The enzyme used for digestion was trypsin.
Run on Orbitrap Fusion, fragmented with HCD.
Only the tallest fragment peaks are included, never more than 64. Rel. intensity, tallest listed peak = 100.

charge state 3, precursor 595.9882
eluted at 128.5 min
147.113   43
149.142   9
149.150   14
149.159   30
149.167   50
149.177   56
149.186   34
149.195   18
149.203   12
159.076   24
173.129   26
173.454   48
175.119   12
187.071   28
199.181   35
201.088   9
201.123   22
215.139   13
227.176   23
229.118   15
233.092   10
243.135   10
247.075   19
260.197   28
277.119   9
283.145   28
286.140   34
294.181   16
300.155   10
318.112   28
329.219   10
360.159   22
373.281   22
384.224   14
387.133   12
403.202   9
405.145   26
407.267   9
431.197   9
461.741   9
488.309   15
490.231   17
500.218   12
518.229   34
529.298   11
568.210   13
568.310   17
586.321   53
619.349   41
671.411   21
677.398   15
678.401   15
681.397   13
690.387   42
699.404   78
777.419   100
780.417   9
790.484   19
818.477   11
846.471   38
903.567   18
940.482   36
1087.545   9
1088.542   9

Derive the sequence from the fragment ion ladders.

Converting the precursor at m/z 595.9882 (3+) to neutral mass gives 1784.943 Da.

y series, read from the C-terminus, starting from water plus a proton (19.018):
y1 147.113: +128.095 = K
y2 260.197: +113.084 = L/I
y3 373.281: +113.084 = L/I
y4 488.309: +115.028 = D
y5 619.349: +131.040 = M
y6 690.387: +71.038 = A
y7 777.419: +87.032 = S
y8 940.482: +163.063 = Y
y9 1087.545: +147.063 = F
Going from the last y ion to the whole peptide (MH+): 698.41 = a gap (residues unknown)

b series (read from the N-terminus; start 1.007, a proton):
b? 329.219: +328.212 = a gap (residues unknown)
b? 529.298: +200.079 = tentatively A + E, order unknown
b? 586.321: +57.023 = G
b? 699.404: +113.083 = L/I
b? 846.471: +147.067 = F

What the steps support is [328.212 Da][200.079 Da]GLFYSAMDLLK; they leave the rest open. Read L as L or I.

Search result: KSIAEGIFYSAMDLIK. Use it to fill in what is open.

- KSI: calculated 328.211, observed 328.212
- AE: calculated 200.080, observed 200.079
Its calculated mass is 1784.938 Da, and the precursor gives 1784.943.

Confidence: 99%
What each peak is: y1 +K 147.113; y2 +I 260.197; y3 +L 373.281; y4 +D 488.309; y5 +M 619.349; y6 +A 690.387; y7 +S 777.419; y8 +Y 940.482; y9 +F 1087.545; b3 +KSI 329.219; b5 +AE 529.298; b6 +G 586.321; b7 +I 699.404; b8 +F 846.471; y8-H2O 2+ 461.741; b6-H2O 568.310; b7-H2O 681.397; a7 671.411; a8 818.477; internal EGI 300.155; internal AMD 318.112; internal MDL 360.159; internal SAMD 405.145; internal AMDL 431.197; y9 isotope 1088.542